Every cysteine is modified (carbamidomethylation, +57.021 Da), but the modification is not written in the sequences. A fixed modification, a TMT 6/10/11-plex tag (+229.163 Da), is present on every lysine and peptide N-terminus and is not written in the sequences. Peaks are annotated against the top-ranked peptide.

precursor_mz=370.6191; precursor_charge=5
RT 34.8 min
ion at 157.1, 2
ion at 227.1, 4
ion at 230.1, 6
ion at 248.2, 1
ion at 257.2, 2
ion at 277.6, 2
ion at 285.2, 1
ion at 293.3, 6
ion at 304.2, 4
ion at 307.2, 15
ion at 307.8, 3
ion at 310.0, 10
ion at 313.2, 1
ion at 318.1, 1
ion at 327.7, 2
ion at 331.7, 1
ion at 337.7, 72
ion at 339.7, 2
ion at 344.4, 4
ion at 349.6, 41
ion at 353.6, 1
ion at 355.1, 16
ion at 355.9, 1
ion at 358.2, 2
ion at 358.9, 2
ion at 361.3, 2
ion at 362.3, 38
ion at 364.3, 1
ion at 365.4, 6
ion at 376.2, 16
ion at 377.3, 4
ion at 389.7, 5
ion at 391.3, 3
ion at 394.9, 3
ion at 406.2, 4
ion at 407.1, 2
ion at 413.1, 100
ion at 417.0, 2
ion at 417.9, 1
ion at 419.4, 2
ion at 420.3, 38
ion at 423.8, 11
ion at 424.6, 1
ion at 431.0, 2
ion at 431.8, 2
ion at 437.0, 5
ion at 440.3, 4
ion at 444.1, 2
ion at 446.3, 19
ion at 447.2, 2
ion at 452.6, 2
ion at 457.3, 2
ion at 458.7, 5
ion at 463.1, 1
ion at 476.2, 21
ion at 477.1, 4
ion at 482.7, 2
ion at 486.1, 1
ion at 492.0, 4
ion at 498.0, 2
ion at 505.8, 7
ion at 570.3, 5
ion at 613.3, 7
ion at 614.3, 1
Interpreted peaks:
376.2 → y1 +K
362.3 → y4^2+ +PLH
505.8 → y6^2+ +MR
337.7 → y6^3+
570.3 → y7^2+ +E
413.1 → y8^3+ +P
476.2 → b2 +FV
613.3 → b3 +H
307.2 → b3^2+
420.3 → b5^2+ +PE
446.3 → b9^3+
477.1 → b2 M+1
614.3 → b3 M+1
Leading candidate: FVHPEMRPLHK
Confidence in the match: 99%
Formula: C80[13C]8H139N21[15N]2O18S
Precursor mass error: -0.4 ppm
Explained intensity: 63%
Cleavages seen: 7 of 10
Source protein: Dedicator of cytokinesis protein 3 (Dock3, Q8CIQ7)
Organism: Mus musculus
Neutral mass: 1848.059 Da
Order taken from the database: F1-V2, M6-R7, P8-L9

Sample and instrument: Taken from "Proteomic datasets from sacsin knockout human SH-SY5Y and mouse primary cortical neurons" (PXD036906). This one is from Mus musculus. The study asks how loss of sacsin, the protein mutated in the inherited cerebellar ataxia ARSACS, causes cellular deficits. Sacsin knockout and wild type human SH-SY5Y cells and mouse primary cortical neurons were profiled by proteome, phosphoproteome, kinome and surfaceome analyses. The single run here is a TMT-multiplexed primary neuron proteome search result that combines both genotypes. The digestion used trypsin. Precursor fragmentation: CID. Fragments were measured at unit resolution, so match them within 0.5 m/z.